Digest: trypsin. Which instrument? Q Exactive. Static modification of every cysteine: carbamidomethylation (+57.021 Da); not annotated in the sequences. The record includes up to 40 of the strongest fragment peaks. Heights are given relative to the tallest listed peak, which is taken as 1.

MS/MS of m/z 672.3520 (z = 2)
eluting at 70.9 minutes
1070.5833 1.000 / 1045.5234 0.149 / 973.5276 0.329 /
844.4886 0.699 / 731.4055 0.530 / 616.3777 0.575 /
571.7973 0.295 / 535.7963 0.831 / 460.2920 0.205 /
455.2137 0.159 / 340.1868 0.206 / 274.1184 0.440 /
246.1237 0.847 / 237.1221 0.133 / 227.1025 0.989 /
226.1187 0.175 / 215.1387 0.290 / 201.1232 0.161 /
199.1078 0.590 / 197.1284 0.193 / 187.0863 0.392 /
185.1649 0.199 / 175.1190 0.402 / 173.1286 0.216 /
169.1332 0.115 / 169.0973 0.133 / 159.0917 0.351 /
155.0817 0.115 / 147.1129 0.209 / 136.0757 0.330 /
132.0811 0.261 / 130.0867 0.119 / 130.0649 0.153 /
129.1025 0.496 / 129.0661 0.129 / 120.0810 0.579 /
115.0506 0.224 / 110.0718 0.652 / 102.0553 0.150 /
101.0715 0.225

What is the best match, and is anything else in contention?
SWPELN(+0.98)GVAITR, probability 0.99

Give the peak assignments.
ion	m/z
y1 +R	175.12
y4 +AIT	460.29
y6 +GV	616.38
y7 +N(+0.98)	731.41
y8 +L	844.49
y9 +E	973.53
y10 +P	1070.58
y10 2+	535.80
b2 +SW	274.12
a2	246.12
internal-IT-H2O	197.13
internal-PE-CO	199.11
internal-IT	215.14
internal-PE	227.10
internal-PEL	340.19
internal-PELN(+0.98)	455.21
E immonium	102.06
W immonium	159.09